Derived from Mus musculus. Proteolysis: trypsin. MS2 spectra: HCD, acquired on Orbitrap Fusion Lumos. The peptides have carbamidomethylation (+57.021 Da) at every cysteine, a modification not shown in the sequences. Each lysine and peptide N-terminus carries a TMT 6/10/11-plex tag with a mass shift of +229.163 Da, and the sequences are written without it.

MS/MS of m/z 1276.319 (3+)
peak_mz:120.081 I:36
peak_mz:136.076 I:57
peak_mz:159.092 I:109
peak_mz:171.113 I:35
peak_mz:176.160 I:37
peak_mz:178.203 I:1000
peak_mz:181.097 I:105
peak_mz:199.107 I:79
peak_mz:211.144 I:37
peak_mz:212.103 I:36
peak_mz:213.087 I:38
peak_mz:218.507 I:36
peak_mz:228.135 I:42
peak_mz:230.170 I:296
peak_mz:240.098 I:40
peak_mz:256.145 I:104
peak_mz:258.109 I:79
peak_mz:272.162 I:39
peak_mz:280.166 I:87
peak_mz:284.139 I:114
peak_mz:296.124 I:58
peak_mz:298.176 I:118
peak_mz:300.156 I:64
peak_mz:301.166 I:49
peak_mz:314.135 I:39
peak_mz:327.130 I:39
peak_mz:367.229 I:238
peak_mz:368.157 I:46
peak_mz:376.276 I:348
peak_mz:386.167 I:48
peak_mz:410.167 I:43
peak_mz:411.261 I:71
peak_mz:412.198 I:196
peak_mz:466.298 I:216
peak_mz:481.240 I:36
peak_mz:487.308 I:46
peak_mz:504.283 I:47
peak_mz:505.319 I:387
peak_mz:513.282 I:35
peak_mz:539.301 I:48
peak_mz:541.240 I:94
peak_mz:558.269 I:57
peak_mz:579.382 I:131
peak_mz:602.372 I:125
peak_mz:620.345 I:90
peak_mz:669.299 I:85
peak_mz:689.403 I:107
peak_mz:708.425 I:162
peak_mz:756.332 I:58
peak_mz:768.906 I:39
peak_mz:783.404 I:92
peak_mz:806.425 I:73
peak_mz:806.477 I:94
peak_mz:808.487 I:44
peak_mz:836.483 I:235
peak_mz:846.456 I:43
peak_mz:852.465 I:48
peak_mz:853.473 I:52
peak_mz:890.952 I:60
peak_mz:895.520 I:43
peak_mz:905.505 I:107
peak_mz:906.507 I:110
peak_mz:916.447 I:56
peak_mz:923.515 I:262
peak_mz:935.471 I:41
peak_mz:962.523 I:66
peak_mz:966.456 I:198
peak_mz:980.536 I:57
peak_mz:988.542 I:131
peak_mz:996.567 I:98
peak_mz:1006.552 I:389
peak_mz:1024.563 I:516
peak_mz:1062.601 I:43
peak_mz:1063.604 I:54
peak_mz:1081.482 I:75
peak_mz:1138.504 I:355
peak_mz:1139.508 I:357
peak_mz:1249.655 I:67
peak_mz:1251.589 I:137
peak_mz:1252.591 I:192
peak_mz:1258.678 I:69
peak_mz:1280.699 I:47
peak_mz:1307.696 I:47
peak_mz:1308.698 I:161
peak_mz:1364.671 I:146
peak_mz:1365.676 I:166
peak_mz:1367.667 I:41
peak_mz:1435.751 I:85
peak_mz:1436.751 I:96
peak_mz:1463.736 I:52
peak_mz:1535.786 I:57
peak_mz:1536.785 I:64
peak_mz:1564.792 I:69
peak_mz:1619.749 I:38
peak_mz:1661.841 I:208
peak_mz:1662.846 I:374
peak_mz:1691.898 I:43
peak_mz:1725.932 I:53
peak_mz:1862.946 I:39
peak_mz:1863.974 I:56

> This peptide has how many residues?
The peptide is 29 residues long.

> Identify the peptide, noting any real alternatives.
HVLEQSTPWQEQSSVSLPTVLLGDCWDEK, firm

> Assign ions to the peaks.
159.092: imm(W), 171.113: internal-LG, 181.097: internal-TP-H2O, 199.107: internal-TP, 211.144: internal-LP, 230.170: cleaved tag, 240.098: internal-EQ-H2O, 256.145: internal-PW-CO, 258.109: internal-EQ, 280.166: internal-SLP-H2O, 284.139: internal-PW, 298.176: internal-SLP, 367.229: b_1, 368.157: internal-QEQ-H2O, 376.276: y_1, 386.167: internal-QEQ, 411.261: internal-LPTV, 412.198: internal-PWQ, 466.298: b_2, 487.308: y_2-H2O, 505.319: y_2, 541.240: y_6^2+, 579.382: b_3, 620.345: y_3, 669.299: internal-PWQEQ, 708.425: b_4, 756.332: internal-PWQEQS, 806.425: y_4, 808.487: a_5, 836.483: b_5, 895.520: a_6, 905.505: b_6-H2O, 906.507: b_6-H2O isotope, 923.515: b_6, 966.456: y_5, 996.567: a_7, 1006.552: b_7-H2O, 1024.563: b_7, 1081.482: y_6, 1138.504: y_7, 1139.508: y_7 isotope, 1251.589: y_8, 1252.591: y_8 isotope, 1307.696: b_9, 1364.671: y_9, 1365.676: y_9 isotope, 1435.751: b_10, 1436.751: b_10 isotope, 1463.736: y_10, 1564.792: b_11, 1661.841: y_12, 1662.846: y_12 isotope

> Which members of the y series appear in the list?
y1, y2, y3, y4, y5, y6, y7, y8, y9, y10 and y12.

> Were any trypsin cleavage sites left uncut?
Zero missed sites.